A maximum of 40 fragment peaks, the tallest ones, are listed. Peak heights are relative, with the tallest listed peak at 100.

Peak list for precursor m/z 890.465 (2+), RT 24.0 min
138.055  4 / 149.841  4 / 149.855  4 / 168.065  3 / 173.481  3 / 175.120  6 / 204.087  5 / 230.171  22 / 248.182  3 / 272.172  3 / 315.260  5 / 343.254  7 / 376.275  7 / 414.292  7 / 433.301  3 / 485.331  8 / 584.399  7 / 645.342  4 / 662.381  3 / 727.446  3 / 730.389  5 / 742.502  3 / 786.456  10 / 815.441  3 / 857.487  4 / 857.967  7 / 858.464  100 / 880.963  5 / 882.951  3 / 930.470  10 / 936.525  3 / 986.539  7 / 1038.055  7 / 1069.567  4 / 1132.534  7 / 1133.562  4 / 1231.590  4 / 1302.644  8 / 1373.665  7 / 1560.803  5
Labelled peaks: 175.120 -> y1, 343.254 -> b1, 414.292 -> b2, 485.331 -> b3, 584.399 -> b4, 786.456 -> b6, 857.487 -> b7, 986.539 -> b8, 1133.562 -> b9, 730.389 -> y6-CH4SO, 930.470 -> y8-CH4SO, 1132.534 -> y10-CH4SO, 1231.590 -> y11-CH4SO, 1373.665 -> y13-CH4SO, 1069.567 -> b9-CH4SO, 315.260 -> a1, 858.464 -> precursor-CH4SO++, 230.171 -> intact tag
Leading candidate: (+229.16)-LAAVSDAEM(+15.99)PEVFR
Est. probability: 99%
Mods: a TMT 6/10/11-plex tag on the N-terminus and oxidation on M9 | Elemental formula: C75[13C]4H127N18[15N]O25S | Intensity explained: 71% | Bond coverage: 9 of 13 | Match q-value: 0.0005 | Species: Chlamydomonas reinhardtii | Precursor neutral mass: 1778.915 Da | Order not shown by the fragments: S5-D6, P10-F13

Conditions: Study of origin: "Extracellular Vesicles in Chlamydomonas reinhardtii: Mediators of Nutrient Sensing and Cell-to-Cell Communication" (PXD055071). Sample from Chlamydomonas reinhardtii. Sample conditions: material: extracellular vesicles from culture medium. The enzyme used for digestion was trypsin. Tandem mass spectra were obtained on Orbitrap Fusion by means of HCD fragmentation.